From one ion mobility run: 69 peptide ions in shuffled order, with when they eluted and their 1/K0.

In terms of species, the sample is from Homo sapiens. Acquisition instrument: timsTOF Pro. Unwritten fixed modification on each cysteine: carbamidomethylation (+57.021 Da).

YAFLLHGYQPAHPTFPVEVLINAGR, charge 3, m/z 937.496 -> 1/K0 1.083, RT 87.4 min
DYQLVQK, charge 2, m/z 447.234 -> 1/K0 0.791, RT 30.6 min
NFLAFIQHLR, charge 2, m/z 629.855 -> 1/K0 0.970, RT 77.4 min
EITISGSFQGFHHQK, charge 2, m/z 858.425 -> 1/K0 1.143, RT 42.0 min
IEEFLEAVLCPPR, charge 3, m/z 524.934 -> 1/K0 0.845, RT 87.9 min
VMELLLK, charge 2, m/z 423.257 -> 1/K0 0.795, RT 57.2 min
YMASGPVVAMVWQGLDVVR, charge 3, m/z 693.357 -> 1/K0 0.966, RT 103.2 min
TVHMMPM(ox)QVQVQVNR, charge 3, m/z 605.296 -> 1/K0 0.828, RT 43.4 min
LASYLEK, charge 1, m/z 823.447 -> 1/K0 1.164, RT 28.8 min
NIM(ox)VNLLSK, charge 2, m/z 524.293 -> 1/K0 0.865, RT 52.1 min
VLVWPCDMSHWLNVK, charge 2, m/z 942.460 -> 1/K0 1.189, RT 86.3 min
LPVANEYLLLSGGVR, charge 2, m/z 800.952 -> 1/K0 1.070, RT 77.2 min
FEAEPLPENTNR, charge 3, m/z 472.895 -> 1/K0 0.795, RT 24.1 min
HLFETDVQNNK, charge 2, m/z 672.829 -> 1/K0 0.959, RT 29.1 min
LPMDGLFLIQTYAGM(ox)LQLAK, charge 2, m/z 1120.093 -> 1/K0 1.257, RT 106.7 min
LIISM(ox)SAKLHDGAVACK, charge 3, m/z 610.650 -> 1/K0 0.845, RT 45.7 min
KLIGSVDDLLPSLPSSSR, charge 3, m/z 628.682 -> 1/K0 0.857, RT 75.1 min
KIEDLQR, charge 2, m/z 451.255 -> 1/K0 0.799, RT 15.7 min
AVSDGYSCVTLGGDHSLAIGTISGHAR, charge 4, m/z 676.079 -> 1/K0 0.953, RT 58.6 min
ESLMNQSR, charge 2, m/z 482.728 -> 1/K0 0.816, RT 20.1 min
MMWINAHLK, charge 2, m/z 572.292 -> 1/K0 0.917, RT 50.2 min
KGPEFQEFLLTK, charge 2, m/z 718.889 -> 1/K0 1.024, RT 60.4 min
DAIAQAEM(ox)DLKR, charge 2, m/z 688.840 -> 1/K0 1.005, RT 47.1 min
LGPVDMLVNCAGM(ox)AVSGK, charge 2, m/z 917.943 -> 1/K0 1.112, RT 81.8 min
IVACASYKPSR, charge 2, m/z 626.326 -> 1/K0 0.960, RT 23.2 min
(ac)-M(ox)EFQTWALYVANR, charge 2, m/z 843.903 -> 1/K0 1.156, RT 97.6 min
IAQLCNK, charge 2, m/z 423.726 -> 1/K0 0.775, RT 16.9 min
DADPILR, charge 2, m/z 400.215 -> 1/K0 0.763, RT 34.5 min
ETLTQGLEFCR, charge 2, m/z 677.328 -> 1/K0 0.966, RT 54.8 min
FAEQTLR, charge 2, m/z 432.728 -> 1/K0 0.804, RT 26.8 min
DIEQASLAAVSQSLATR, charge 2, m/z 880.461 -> 1/K0 1.191, RT 77.1 min
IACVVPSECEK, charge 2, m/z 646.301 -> 1/K0 0.942, RT 34.1 min
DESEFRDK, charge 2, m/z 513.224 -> 1/K0 0.833, RT 12.6 min
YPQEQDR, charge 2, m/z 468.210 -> 1/K0 0.792, RT 10.7 min
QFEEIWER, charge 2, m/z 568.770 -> 1/K0 0.885, RT 53.9 min
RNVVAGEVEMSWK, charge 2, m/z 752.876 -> 1/K0 1.020, RT 46.2 min
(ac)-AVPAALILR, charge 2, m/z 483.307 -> 1/K0 0.843, RT 87.1 min
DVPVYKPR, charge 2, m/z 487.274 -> 1/K0 0.852, RT 26.5 min
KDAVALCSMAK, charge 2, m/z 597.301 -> 1/K0 0.913, RT 29.1 min
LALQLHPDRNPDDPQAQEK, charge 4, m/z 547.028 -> 1/K0 0.849, RT 38.0 min
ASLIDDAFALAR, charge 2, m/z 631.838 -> 1/K0 0.950, RT 84.8 min
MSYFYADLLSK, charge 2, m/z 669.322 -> 1/K0 0.977, RT 75.6 min
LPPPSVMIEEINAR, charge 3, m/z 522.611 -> 1/K0 0.803, RT 73.0 min
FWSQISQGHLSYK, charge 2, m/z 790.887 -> 1/K0 1.069, RT 49.7 min
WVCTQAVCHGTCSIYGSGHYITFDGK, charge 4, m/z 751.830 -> 1/K0 0.970, RT 58.7 min
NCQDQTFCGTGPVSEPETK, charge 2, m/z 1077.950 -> 1/K0 1.159, RT 40.2 min
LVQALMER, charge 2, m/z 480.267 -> 1/K0 0.827, RT 39.7 min
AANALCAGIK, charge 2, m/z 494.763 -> 1/K0 0.822, RT 30.3 min
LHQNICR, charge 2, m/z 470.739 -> 1/K0 0.811, RT 2.5 min
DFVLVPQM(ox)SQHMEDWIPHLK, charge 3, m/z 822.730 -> 1/K0 1.042, RT 83.7 min
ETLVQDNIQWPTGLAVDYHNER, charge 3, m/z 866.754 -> 1/K0 1.102, RT 75.3 min
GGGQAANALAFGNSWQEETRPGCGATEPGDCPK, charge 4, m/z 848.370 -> 1/K0 1.063, RT 57.4 min
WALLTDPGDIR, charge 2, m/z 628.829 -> 1/K0 0.928, RT 71.0 min
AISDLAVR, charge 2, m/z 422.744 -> 1/K0 0.792, RT 32.5 min
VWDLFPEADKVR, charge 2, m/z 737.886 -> 1/K0 1.035, RT 67.1 min
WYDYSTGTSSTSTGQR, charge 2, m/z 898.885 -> 1/K0 1.076, RT 37.8 min
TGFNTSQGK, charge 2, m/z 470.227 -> 1/K0 0.801, RT 11.7 min
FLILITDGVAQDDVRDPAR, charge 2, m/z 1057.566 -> 1/K0 1.311, RT 73.6 min
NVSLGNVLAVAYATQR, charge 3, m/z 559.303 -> 1/K0 0.865, RT 79.8 min
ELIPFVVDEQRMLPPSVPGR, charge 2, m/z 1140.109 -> 1/K0 1.319, RT 99.7 min
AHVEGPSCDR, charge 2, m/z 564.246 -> 1/K0 0.845, RT 4.2 min
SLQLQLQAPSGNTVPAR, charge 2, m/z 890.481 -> 1/K0 1.094, RT 58.3 min
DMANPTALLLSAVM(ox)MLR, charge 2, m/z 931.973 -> 1/K0 1.115, RT 113.8 min
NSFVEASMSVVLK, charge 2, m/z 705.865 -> 1/K0 1.045, RT 74.3 min
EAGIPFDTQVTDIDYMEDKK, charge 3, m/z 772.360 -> 1/K0 0.983, RT 71.7 min
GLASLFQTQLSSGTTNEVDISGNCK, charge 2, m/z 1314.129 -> 1/K0 1.334, RT 78.9 min
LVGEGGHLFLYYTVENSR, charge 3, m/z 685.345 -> 1/K0 0.972, RT 67.5 min
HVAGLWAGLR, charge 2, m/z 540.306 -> 1/K0 0.870, RT 46.9 min
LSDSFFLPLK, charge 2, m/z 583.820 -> 1/K0 0.892, RT 79.5 min